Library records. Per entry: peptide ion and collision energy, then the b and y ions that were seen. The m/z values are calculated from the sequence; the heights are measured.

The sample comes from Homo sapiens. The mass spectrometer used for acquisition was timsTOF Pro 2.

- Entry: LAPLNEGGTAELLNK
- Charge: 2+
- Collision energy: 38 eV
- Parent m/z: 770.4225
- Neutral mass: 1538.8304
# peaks
(261.156;3020) y2
(374.240;4766) y3
(395.265;2751) b4
(487.324;10000) y4
(509.308;3757) b5
(616.366;5503) y5
(638.351;3892) b6
(687.404;1544) y6
(695.372;3354) b7
(752.394;3020) b8
(788.451;2080) y7
(845.473;3423) y8
(853.441;2751) b9
(902.494;8657) y9
(924.479;4429) b10
(1031.537;6177) y10
(1053.521;1744) b11
(1145.580;5571) y11
(1166.605;3489) b12
(1258.664;1744) y12
(1279.689;1477) b13
(1355.717;3154) y13

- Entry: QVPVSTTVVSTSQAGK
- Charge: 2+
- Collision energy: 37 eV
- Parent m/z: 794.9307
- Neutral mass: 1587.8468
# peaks
(228.134;10000) b2
(275.171;5796) y3
(403.230;3650) y4
(490.262;1904) y5
(591.310;7065) y6
(612.335;3491) b6
(678.342;1666) y7
(777.410;4602) y8
(812.451;1666) b8
(876.479;3809) y9
(977.526;3650) y10
(1078.574;6509) y11
(1165.606;2539) y12
(1361.727;1746) y14

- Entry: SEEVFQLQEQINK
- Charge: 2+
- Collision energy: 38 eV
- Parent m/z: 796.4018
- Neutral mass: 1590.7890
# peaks
(217.082;7549) b2
(261.156;2642) y2
(346.124;7642) b3
(374.240;6133) y3
(445.193;7549) b4
(502.298;6416) y4
(592.261;7358) b5
(631.341;8682) y5
(720.320;5566) b6
(759.400;6318) y6
(833.404;3584) b7
(872.484;10000) y7
(1000.542;4622) y8
(1090.505;1981) b9
(1147.611;3584) y9
(1218.564;2075) b10
(1246.679;4246) y10

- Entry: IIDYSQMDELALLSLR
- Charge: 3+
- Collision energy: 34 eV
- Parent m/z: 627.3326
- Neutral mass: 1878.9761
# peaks
(375.235;9033) y3
(488.319;7417) y4
(601.403;2903) y5
(672.440;4517) y6
(720.356;9839) b6
(785.524;3547) y7
(1029.594;8550) y9
(1095.466;10000) b9

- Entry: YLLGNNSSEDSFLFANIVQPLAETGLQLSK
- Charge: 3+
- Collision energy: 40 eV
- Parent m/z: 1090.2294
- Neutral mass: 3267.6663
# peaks
(234.145;7983) y2
(277.155;5967) b2
(347.229;7280) y3
(475.287;6841) y4
(578.832;10000) y11²⁺
(588.372;5264) y5
(642.862;7368) y12²⁺
(645.393;4736) y6
(675.346;3596) b6
(805.959;7720) y15²⁺
(849.410;789) b8
(875.483;6841) y8
(1156.657;4385) y11
(1180.512;1930) b11
(1284.716;2280) y12
(1383.784;1053) y13
(1496.868;3420) y14

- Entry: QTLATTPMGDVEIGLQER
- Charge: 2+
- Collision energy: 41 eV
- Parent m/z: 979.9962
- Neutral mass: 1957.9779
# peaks
(343.198;7266) b3
(414.235;4529) b4
(515.282;7642) b5
(545.304;5376) y4
(602.326;10000) y5
(616.330;4246) b6
(715.410;5566) y6
(844.423;3774) b8
(844.452;2264) y7
(943.521;6416) y8
(1016.472;6509) b10
(1115.569;2925) y10
(1244.583;849) b12
(1343.662;944) y12
(1444.710;4341) y13

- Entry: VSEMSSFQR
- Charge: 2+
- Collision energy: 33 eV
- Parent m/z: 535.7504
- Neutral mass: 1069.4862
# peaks
(303.178;4214) y2
(537.278;3713) y4
(624.310;8999) y5
(755.350;10000) y6
(884.393;2000) y7
(971.425;2715) y8

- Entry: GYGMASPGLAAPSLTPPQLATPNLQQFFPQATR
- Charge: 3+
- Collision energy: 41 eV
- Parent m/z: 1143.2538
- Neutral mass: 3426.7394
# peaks
(278.114;5054) b3
(347.204;6704) y3
(480.191;6045) b5
(567.223;5605) b6
(572.315;7910) y5
(719.383;10000) y6
(721.297;989) b8
(723.878;3955) y12²⁺
(774.402;5825) y13²⁺
(834.381;4944) b9
(866.452;5825) y7
(866.462;2527) y15²⁺
(976.456;4504) b11
(994.510;5713) y8
(1027.545;5825) y18²⁺
(1122.569;5386) y9
(1226.653;6265) y22²⁺
(1297.690;989) y24²⁺
(1374.672;2087) b15
(1446.749;4724) y12

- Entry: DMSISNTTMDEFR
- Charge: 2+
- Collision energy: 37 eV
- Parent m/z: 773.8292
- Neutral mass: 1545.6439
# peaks
(247.075;7056) b2
(334.107;8838) b3
(447.191;6606) b4
(451.230;4465) y3
(534.223;4285) b5
(566.257;3481) y4
(697.297;6606) y5
(749.313;5713) b7
(798.345;8750) y6
(850.361;2678) b8
(899.393;5181) y7
(981.402;7856) b9
(1013.436;8569) y8
(1100.468;10000) y9
(1213.552;2947) y10
(1300.584;2678) y11